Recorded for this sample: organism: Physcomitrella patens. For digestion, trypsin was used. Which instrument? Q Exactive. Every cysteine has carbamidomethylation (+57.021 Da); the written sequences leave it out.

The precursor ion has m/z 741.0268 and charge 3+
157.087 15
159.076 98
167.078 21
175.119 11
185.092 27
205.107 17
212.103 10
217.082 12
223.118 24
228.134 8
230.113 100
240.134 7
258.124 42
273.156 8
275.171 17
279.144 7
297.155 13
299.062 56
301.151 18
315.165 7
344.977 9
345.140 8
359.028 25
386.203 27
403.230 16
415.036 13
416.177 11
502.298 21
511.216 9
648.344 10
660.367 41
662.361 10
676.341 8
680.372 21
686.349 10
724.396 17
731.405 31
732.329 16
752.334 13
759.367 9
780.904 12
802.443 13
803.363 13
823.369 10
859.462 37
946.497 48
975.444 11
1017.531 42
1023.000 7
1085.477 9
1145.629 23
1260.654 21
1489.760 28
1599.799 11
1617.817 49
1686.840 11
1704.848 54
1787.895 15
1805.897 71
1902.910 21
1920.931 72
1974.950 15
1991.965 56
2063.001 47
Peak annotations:
275.171	y2 +QK
403.230	y3 +Q
502.298	y4 +V
660.367	y6 +GT
731.405	y7 +A
802.443	y8 +A
859.462	y9 +G
946.497	y10 +S
1017.531	y11 +A
1145.629	y12 +K
1260.654	y13 +D
1489.760	y15 +TQ
780.904	y16(2+) +A
1617.817	y17 +G
1704.848	y18 +S
1805.897	y19 +T
1920.931	y20 +D
1991.965	y21 +A
2063.001	y22 +A
159.076	b2 +SA
230.113	b3 +A
301.151	b4 +A
416.177	b5 +D
386.203	y3-NH3
686.349	y14-NH3(2+)
1599.799	y17-H2O
1686.840	y18-H2O
1787.895	y19-H2O
1902.910	y20-H2O
1974.950	y21-NH3
1023.000	y22-H2O(2+)
212.103	b3-H2O
273.156	a4
217.082	int(DT)
228.134	int(VQ)
315.165	int(DKA)
345.140	int(TQD)
Proposed peptide: SAAADTSGATQDKASGAAGTVQQK
ID confidence: 99%
Modified residues: none; Mass error: -1.5 ppm; Intensity explained: 71%; Protein: Uncharacterized protein (LOC112289950, A9SU25); Neutral mass: 2220.059 Da; Order taken from the database: S1-A2, T10-Q11, G19-T20, Q23-K24